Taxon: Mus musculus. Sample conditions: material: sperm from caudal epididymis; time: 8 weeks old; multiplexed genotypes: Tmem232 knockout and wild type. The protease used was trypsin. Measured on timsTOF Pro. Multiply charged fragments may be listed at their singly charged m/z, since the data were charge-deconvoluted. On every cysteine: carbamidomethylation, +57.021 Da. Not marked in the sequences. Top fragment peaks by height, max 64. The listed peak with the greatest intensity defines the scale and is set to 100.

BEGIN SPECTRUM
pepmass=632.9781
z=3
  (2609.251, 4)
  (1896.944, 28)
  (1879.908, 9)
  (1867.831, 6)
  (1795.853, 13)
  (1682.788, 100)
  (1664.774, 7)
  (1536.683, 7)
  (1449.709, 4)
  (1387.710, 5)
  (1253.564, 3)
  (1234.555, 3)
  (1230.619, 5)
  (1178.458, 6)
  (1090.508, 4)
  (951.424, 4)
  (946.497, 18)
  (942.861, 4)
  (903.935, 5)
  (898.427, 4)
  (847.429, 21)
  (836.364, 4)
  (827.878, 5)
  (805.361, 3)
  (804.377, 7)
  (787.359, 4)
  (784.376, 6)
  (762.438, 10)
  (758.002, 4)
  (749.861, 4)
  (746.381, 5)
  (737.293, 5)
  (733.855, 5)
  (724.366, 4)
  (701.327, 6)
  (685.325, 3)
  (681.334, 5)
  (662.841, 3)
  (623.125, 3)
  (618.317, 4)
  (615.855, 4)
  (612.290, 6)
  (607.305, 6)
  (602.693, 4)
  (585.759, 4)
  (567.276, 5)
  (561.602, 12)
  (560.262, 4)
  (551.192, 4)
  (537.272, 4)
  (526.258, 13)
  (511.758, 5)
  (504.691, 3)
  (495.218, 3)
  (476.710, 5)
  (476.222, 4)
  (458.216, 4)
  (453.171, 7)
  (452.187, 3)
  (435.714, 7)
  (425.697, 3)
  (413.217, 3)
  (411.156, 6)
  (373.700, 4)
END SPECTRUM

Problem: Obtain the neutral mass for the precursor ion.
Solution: The neutral mass is 1895.912 Da, from (m/z − 1.00728) × 3.

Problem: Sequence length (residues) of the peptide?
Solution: 16 residues.

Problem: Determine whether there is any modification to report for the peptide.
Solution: Yes, it bears deamidation on N3.

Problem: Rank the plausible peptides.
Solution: TLN[+0.9840]AHEHFVTSLDFHK, probability 0.95

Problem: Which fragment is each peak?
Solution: y(6)(2+) = 373.700, internal-N[+0.9840]AHE = 453.171, b(8)(2+) = 476.222, y(14)(3+) = 561.602, b(10)-H2O(2+) = 567.276, y(10)-NH3(2+) = 607.305, b(13)(2+) = 733.855, y(6) = 746.381, y(13)(2+) = 784.376, b(7) = 804.377, y(7) = 847.429, y(15)(2+) = 898.427, y(8) = 946.497, b(8) = 951.424, y(10) = 1230.619, y(14)-H2O = 1664.774, y(14) = 1682.788, y(15) = 1795.853